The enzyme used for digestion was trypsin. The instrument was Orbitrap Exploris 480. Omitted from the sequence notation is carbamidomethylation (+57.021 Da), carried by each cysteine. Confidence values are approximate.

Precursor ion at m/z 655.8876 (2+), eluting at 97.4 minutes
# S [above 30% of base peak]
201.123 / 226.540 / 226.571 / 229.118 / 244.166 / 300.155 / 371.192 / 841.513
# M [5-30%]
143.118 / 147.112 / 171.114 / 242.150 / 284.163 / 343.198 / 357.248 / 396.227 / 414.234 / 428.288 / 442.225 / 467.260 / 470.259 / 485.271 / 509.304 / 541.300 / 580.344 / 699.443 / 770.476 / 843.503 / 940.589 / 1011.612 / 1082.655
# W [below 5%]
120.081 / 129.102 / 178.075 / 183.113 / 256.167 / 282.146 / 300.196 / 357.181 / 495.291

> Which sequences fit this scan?
DLAAVAASIAALPK
Probability correct: 99%
Also possible: n/a

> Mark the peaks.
{"129.102": "y1-H2O", "143.118": "internal-AV-CO", "147.112": "y1", "171.114": "internal-AV", "201.123": "a2", "229.118": "b2", "242.150": "internal-AAV", "244.166": "y2", "256.167": "internal-LAA", "282.146": "b3-H2O", "300.155": "b3", "343.198": "a4", "357.248": "y3", "371.192": "b4", "428.288": "y4", "470.259": "b5", "541.300": "b6", "699.443": "y7", "770.476": "y8", "841.513": "y9", "940.589": "y10", "1011.612": "y11", "1082.655": "y12"}

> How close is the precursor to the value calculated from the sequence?
Calculated m/z: 655.8876; error: +0.1 ppm.

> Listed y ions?
y1, y2, y3, y4, y7, y8, y9, y10, y11 and y12.

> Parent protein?
Adenosine kinase (FOMPIDRAFT_1024210, S8E7N0, Fomitopsis schrenkii), residues 235 to 248.

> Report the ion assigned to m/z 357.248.
The signal at m/z 357.248 corresponds to y3, namely the last 3 residues (LPK), charge 1+.